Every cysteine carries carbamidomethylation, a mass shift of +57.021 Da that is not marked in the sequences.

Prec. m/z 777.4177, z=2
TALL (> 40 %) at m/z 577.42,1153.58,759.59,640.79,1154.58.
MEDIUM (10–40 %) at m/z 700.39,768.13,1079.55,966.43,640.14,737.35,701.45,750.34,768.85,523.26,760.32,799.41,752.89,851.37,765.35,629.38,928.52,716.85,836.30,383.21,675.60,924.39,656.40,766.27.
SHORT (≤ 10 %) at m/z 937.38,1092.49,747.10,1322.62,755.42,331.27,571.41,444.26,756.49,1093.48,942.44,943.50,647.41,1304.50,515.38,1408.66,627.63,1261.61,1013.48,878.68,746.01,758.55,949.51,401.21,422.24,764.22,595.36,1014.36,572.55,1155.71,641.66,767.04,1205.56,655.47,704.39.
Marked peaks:
577.42: y11++
1153.58: y11+
1154.58: y11+ isotope
700.39: y7+
768.13: p-H2O++
737.35: b7-H2O+
701.45: y7+ isotope
799.41: y8+
629.38: y6+
928.52: y9+
383.21: b4-H2O+
656.40: y13++
1092.49: b11-H2O+
1322.62: b13+
755.42: b7+
331.27: y3+
444.26: y4+
647.41: y13-H2O++
515.38: y5+
401.21: b4+
1205.56: b12-H2O+
Peptide call: ELGTPQEVANALVGR
Probability: 99%
Precursor error: -0.0 ppm
Intensity explained: 47%
Protein match: PsbP C-terminal domain-containing protein (KP509_07G044500, A0A8T2UBU5)
Location: 136-150
Species: Ceratopteris richardii
Observed mass: 1552.821 Da

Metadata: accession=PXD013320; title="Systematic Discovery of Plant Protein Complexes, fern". The sample material stems from Ceratopteris richardii. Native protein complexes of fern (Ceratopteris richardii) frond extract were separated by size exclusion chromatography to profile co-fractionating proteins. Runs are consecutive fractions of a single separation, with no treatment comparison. Enzyme used for proteolysis: trypsin. Tandem mass spectra were obtained on Orbitrap Fusion. MS2 resolution: low (0.5 m/z tolerance).